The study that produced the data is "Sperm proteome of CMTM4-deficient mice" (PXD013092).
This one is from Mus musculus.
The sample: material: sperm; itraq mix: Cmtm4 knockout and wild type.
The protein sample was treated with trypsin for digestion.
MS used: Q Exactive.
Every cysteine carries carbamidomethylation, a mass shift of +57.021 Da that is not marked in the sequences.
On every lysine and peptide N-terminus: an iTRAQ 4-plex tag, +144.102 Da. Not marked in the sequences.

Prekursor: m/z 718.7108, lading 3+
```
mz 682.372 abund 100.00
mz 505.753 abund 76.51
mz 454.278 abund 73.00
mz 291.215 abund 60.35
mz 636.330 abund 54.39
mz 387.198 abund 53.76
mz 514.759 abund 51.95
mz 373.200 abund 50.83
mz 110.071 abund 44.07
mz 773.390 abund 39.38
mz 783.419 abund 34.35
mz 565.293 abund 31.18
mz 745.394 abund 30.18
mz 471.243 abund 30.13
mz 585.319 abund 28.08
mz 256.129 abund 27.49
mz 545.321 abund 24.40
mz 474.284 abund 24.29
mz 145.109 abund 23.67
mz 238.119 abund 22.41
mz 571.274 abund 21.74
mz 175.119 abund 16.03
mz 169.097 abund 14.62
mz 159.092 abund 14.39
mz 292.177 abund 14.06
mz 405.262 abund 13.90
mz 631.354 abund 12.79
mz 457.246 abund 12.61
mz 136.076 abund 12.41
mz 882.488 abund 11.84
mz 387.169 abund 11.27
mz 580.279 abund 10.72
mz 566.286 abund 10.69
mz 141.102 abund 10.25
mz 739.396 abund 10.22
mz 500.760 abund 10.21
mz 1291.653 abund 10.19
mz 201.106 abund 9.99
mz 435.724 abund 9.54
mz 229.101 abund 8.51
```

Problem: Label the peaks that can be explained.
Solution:
291.215  y1
454.278  y2
585.319  y3
682.372  y4
783.419  y5
882.488  y6
292.177  b1
405.262  b2
565.293  b3
636.330  b4
773.390  b5
387.198  b5²⁺
435.724  b6²⁺
471.243  b7²⁺
514.759  b8²⁺
580.279  b9²⁺
505.753  b8-H2O²⁺
571.274  b9-H2O²⁺
745.394  a5
141.102  internal PA-CO
169.097  internal PA
201.106  internal PM-CO
229.101  internal PM
238.119  internal PAS-H2O
256.129  internal PAS
387.169  internal PASM
110.071  imm. H
136.076  imm. Y
145.109  whole tag

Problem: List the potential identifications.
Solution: FICAHPASMLVTPMYK (almost certain, 99%)

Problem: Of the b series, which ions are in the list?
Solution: b1, b2, b3, b4, b5, b6, b7, b8 and b9.

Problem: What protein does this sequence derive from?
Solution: Nuclear pore membrane glycoprotein 210-like (Nup210l, Q9D2F7), residues 751 to 766.

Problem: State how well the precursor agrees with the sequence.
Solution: The mass error is +1.2 ppm, as the calculated m/z is 718.7099.